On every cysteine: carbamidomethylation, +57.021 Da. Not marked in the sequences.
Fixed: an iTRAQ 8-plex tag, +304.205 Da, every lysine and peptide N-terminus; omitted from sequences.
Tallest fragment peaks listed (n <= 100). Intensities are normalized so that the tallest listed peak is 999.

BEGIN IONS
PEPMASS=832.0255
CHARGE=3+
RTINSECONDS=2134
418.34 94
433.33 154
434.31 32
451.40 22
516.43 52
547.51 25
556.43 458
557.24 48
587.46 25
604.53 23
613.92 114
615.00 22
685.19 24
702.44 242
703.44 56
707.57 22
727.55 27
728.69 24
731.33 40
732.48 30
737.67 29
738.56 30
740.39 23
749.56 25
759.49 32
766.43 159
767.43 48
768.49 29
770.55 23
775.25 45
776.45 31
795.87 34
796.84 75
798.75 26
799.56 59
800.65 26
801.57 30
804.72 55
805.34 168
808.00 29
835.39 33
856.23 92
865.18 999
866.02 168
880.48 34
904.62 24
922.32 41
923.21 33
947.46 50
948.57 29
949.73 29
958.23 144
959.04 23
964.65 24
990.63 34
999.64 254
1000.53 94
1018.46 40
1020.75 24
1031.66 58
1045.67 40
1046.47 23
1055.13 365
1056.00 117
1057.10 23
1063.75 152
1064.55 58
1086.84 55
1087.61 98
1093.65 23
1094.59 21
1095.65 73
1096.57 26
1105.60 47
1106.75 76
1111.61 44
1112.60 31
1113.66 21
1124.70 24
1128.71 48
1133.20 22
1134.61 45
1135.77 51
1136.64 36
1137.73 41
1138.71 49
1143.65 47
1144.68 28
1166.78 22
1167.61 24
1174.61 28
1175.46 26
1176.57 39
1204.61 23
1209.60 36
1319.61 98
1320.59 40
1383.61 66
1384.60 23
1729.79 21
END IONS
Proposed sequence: QM(+15.99)ADGGW(+15.99)GEDFESCEQRR (70%); else something else (30%)
Neutral mass: 2493.055 Da
Annotation:
- 865.18: y14++
- 556.43: y8++
- 805.34: b5-H2O
- 766.43: b4
- 433.33: b1
- 958.23: y16++
- 613.92: y9++
- 418.34: y6++
- 856.23: y14-H2O++ or y14-NH3++
- 1383.61: b10
- 1031.66: y17++
- 767.43: b4 isotope
- 880.48: b6
- 835.39: y6
- 434.31: b1 isotope
- 808.00: y12++
- 1384.60: b10 isotope

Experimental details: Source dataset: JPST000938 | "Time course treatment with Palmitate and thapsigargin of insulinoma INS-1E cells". The sample analysed here came from Rattus rattus. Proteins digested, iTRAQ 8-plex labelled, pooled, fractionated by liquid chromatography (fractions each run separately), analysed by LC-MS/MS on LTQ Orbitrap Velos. Recorded for this sample: material: INS-1E insulinoma cells; strain: INS-1E. Digestion: trypsin. Precursors were fragmented using CID; instrument: LTQ Orbitrap Velos. Expect fragment mass errors of up to 0.5 m/z.